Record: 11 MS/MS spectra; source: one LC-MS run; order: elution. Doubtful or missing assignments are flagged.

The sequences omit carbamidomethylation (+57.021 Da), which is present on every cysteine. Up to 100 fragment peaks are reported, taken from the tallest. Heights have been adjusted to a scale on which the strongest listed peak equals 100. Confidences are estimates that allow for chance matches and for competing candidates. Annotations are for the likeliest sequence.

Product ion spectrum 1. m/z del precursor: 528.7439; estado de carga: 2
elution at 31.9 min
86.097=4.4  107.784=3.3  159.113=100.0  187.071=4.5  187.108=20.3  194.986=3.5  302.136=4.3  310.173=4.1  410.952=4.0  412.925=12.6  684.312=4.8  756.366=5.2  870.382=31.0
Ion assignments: 159.11 is a2, 187.07 is internal DA, 187.11 is b2, 302.14 is b3, 310.17 is y2, 684.31 is y6, 870.38 is y8
Suggested sequence: SVDAEGSTYK
ID confidence: strong
PTMs: none
Calculated monoisotopic mass: 1055.4771 Da
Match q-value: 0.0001
Protein: CS domain-containing protein (THAPSDRAFT_2160, B8BTJ6)

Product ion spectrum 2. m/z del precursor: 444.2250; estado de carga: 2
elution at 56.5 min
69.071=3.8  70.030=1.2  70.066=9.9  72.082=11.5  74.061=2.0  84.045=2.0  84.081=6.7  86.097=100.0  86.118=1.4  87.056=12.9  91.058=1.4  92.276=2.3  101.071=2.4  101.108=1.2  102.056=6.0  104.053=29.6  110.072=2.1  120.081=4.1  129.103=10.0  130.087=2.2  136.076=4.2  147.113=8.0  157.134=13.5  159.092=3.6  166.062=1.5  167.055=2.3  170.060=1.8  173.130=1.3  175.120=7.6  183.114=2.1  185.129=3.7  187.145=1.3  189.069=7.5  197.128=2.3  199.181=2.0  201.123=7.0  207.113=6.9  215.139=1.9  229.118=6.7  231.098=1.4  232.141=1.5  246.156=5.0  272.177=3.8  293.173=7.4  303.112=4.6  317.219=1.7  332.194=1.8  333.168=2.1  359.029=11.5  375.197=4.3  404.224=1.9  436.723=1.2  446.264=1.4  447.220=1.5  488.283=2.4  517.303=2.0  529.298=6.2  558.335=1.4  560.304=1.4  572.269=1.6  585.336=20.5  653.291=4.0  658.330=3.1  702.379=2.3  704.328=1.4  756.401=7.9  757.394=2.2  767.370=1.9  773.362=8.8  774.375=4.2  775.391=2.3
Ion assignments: 70.07 is imm P, 84.05 is imm E-18, 86.10 is imm L/I, 87.06 is imm N, 102.06 is imm E, 104.05 is imm M, 175.12 is y1, 189.07 is b2, 246.16 is y2, 293.17 is y5(2+), 303.11 is b3, 375.20 is y3, 488.28 is y4, 585.34 is y5, 756.40 is y7
Suggested sequence: MGNPIEAR
ID confidence: very strong
PTMs: none
Calculated monoisotopic mass: 886.4331 Da
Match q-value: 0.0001
Protein: Heat shock protein belonging to the HSP70 family (HSP70_1, B8BQL0)

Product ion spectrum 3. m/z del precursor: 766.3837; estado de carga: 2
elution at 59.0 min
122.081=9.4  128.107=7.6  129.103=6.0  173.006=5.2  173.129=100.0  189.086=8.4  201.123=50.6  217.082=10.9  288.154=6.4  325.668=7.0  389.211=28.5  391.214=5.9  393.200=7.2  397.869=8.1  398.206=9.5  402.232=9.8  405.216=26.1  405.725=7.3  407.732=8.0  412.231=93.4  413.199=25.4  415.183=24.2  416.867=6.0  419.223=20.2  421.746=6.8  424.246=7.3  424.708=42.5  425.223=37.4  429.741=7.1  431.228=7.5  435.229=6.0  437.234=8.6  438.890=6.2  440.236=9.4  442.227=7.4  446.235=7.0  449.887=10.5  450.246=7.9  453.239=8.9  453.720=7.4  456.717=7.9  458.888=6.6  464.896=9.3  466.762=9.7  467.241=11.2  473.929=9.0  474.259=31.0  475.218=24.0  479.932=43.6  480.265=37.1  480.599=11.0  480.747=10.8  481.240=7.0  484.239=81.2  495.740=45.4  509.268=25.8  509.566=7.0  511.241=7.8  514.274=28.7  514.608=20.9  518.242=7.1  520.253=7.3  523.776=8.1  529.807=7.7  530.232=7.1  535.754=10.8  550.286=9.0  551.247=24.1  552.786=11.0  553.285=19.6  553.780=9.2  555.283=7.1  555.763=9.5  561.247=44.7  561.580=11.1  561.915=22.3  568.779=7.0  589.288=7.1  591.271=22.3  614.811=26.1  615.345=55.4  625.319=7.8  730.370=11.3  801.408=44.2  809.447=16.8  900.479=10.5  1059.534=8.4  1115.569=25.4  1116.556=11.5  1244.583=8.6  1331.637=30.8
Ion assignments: 129.10 is y1-18, 173.13 is a2, 201.12 is b2, 288.15 is b3, 419.22 is y4, 442.23 is y9-17(2+), 615.35 is y6, 730.37 is y7, 801.41 is y8, 900.48 is y9, 1115.57 is y12, 1331.64 is y14
Suggested sequence: TVSEGGTVADPVGTNK
ID confidence: very strong
PTMs: none
Calculated monoisotopic mass: 1530.7526 Da
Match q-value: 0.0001

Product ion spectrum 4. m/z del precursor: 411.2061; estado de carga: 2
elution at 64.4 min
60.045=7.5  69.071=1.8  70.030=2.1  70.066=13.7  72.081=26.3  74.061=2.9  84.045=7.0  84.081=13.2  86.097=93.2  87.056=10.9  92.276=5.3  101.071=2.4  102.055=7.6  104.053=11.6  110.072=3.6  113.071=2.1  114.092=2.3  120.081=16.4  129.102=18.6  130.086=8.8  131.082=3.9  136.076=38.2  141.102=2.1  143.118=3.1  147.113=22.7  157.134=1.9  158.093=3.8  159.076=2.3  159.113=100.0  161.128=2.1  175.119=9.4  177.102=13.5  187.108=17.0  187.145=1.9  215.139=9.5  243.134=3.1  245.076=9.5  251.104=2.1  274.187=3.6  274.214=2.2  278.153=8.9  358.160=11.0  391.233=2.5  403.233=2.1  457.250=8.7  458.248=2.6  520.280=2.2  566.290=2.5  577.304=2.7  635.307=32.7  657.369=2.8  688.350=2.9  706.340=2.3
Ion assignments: 60.05 is a1, 72.08 is imm V, 84.05 is imm E-18, 84.08 is imm K-17, 86.10 is imm L/I, 102.06 is imm E, 104.05 is imm M, 129.10 is y1-18, 130.09 is y1-17, 147.11 is y1, 159.11 is a2, 187.11 is b2, 215.14 is internal EL-28, 243.13 is internal EL, 245.08 is internal DE, 278.15 is y2, 358.16 is internal DEL, 391.23 is y3, 520.28 is y4, 635.31 is y5
Suggested sequence: SVDELMK
ID confidence: very strong
PTMs: none
Calculated monoisotopic mass: 820.4001 Da
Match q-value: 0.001
Protein: PDZ domain-containing protein (THAPSDRAFT_21595, B8BWS4)

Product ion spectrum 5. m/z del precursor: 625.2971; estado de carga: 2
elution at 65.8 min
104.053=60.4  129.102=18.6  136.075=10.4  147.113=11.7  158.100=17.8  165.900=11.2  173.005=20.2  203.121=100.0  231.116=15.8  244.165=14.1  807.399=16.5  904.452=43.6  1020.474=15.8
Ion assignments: 104.05 is imm M, 129.10 is y1-18, 136.08 is imm Y, 147.11 is y1, 203.12 is a2, 231.12 is b2, 244.17 is y2, 807.40 is y8, 904.45 is y9
Suggested sequence: MVDPSNAGYAPK
ID confidence: strong
PTMs: none
Calculated monoisotopic mass: 1248.5809 Da
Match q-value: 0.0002
Protein: Carbamoyl phosphate synthase arginine-specific large chain (THAPSDRAFT_40323, B8BZG0)

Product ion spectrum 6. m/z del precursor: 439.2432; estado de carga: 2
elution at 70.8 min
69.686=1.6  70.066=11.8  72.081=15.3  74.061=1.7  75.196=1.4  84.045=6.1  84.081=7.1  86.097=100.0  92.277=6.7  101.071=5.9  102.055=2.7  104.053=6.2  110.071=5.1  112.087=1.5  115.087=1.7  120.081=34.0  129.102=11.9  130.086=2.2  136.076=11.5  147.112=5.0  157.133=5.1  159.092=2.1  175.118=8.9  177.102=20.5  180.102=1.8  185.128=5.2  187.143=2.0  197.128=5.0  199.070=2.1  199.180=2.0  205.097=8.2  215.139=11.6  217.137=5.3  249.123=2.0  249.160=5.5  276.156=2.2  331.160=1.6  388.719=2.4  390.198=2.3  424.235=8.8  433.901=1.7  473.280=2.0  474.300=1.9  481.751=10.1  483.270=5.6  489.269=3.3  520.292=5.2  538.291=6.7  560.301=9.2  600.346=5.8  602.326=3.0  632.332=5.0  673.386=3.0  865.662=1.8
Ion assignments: 72.08 is imm V, 84.05 is imm E-18, 84.08 is imm K-17, 86.10 is imm L/I, 102.06 is imm E, 120.08 is imm F, 129.10 is y1-18, 130.09 is y1-17, 147.11 is y1, 157.13 is internal IA-28, 177.10 is a2, 185.13 is internal IA, 205.10 is b2, 276.16 is y2, 390.20 is y3, 489.27 is y4, 560.30 is y5, 602.33 is b6, 673.39 is y6
Suggested sequence: GFIAVNEK
ID confidence: very strong
PTMs: none
Calculated monoisotopic mass: 876.4705 Da
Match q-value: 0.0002
Protein: Dihydrolipoyl dehydrogenase (DLDH2, B8LC90)

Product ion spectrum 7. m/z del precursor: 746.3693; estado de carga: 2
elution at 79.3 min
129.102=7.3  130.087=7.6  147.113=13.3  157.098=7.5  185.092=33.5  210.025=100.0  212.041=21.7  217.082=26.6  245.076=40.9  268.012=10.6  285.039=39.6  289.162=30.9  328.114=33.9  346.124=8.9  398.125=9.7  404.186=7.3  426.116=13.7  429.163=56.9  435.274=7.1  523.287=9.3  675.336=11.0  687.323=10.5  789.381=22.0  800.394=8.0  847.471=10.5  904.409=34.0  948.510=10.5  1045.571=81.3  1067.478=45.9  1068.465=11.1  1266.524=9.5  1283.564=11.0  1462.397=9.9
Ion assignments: 129.10 is y1-18, 130.09 is y1-17, 147.11 is y1, 217.08 is a2, 245.08 is b2, 328.11 is b3-18, 346.12 is b3, 429.16 is b4-18, 523.29 is y10(2+), 847.47 is y8, 948.51 is y9, 1045.57 is y10
Suggested sequence: DETTPTGTCAVLVK
ID confidence: strong
PTMs: only the fixed ones
Calculated monoisotopic mass: 1490.7287 Da
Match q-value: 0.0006
Protein: Adenosine kinase (AK2, B8C871)

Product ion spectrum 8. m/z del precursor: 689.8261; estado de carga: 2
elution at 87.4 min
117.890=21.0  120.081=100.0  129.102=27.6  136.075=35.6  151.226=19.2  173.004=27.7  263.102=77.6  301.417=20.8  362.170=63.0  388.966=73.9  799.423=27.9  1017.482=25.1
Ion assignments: 120.08 is imm F, 129.10 is y1-18, 263.10 is b2, 362.17 is b3, 1017.48 is y9
Suggested sequence: FDVLQSEDSPNK
ID confidence: weak

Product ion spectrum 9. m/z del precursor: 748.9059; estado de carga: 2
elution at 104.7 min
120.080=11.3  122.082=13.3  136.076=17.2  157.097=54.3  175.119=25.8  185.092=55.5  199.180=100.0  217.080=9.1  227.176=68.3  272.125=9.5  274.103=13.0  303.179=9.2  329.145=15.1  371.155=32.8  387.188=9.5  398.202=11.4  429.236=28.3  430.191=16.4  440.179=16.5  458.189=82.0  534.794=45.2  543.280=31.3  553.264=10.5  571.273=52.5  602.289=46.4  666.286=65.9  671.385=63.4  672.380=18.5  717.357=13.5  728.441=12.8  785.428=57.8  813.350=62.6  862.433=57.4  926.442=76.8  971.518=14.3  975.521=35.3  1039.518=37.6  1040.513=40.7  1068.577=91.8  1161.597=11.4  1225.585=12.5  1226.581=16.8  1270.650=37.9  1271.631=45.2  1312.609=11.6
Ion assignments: 175.12 is y1, 199.18 is a2, 227.18 is b2, 303.18 is y3, 398.20 is internal PSVN, 429.24 is b4, 534.79 is y11(2+), 671.39 is y7, 785.43 is y8, 971.52 is y10, 1068.58 is y11, 1270.65 is y13
Suggested sequence: LLSDPSVNPTGLGAR
ID confidence: very strong
PTMs: none
Calculated monoisotopic mass: 1495.7995 Da
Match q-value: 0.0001
Protein: Aminomethyltransferase (GDCT, B8C809)
Probable co-eluting peptide: SPSGEIIFGGETM[Oxidation]R (2+, m/z 748.86): 185.09 is b2, 272.13 is b3, 329.15 is b4, 458.19 is b5, 571.27 is b6, 666.29 is y6, 926.44 is y8, 1225.59 is y11

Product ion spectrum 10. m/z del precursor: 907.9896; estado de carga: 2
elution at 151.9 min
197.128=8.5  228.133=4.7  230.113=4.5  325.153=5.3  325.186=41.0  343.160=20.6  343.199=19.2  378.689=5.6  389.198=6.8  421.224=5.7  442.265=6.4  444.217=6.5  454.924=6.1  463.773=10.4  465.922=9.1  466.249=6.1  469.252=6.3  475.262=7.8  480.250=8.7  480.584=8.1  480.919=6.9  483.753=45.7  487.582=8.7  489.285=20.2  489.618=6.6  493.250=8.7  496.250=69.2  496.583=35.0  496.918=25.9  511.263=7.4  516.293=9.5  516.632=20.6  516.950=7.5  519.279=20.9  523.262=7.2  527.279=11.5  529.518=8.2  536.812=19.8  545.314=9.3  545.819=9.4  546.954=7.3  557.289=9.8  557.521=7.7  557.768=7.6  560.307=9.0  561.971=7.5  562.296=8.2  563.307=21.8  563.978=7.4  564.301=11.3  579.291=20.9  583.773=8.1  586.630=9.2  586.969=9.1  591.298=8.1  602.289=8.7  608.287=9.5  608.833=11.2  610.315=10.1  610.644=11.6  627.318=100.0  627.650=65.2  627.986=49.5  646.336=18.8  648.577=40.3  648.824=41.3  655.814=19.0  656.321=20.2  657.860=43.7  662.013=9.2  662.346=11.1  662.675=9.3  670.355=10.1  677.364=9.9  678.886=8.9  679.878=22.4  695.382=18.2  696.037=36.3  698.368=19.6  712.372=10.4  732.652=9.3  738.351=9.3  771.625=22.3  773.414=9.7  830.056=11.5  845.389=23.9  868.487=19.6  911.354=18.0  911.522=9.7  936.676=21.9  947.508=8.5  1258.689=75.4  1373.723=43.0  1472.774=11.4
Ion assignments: 197.13 is b2-18, 325.19 is b3-18, 343.20 is b3, 442.27 is b4, 557.29 is b5, 646.34 is y5, 868.49 is b8, 947.51 is y8, 1258.69 is y11, 1373.72 is y12, 1472.77 is y13
Suggested sequence: LTQVDPTLSTLIEQEK
ID confidence: strong
PTMs: none
Calculated monoisotopic mass: 1813.9673 Da
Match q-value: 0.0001
Protein: Serine hydroxymethyltransferase (THAPS_269942, B5YLQ7)

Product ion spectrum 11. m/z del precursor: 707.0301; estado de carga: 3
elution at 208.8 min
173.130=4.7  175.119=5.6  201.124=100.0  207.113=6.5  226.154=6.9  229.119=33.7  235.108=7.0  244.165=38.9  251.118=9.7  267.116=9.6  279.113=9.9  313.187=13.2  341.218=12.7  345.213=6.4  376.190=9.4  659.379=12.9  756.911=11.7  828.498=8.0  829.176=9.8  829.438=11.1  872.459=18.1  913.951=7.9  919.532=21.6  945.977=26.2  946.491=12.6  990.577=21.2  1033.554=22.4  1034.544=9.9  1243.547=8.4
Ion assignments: 201.12 is a2, 207.11 is internal FS-28, 226.15 is y2-18, 229.12 is b2, 235.11 is internal FS, 244.17 is y2, 345.21 is y3, 376.19 is b3, 756.91 is y13(2+), 872.46 is y16(2+), 945.98 is y17(2+)
Suggested sequence: DIFSGSPSLQHLIDTYTPK
ID confidence: strong
PTMs: none
Calculated monoisotopic mass: 2118.0633 Da
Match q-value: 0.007
Protein: Acyl-coenzyme A dehydrogenase (THAPS_269316, B5YP04)

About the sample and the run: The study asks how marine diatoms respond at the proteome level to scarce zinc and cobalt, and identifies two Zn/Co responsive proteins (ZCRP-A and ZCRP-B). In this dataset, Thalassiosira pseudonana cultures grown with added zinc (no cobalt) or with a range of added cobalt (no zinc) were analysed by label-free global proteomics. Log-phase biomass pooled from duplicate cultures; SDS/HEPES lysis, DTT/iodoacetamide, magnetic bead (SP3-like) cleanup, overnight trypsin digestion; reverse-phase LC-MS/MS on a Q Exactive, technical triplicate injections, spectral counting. Recorded for this sample: organism: Thalassiosira pseudonana; strain: CCMP1335; material: whole cells; treatment: zinc added (no cobalt); time: log phase; medium: EDTA-buffered trace metal seawater medium. The proteins had been digested by trypsin. Acquisition was done on Q Exactive.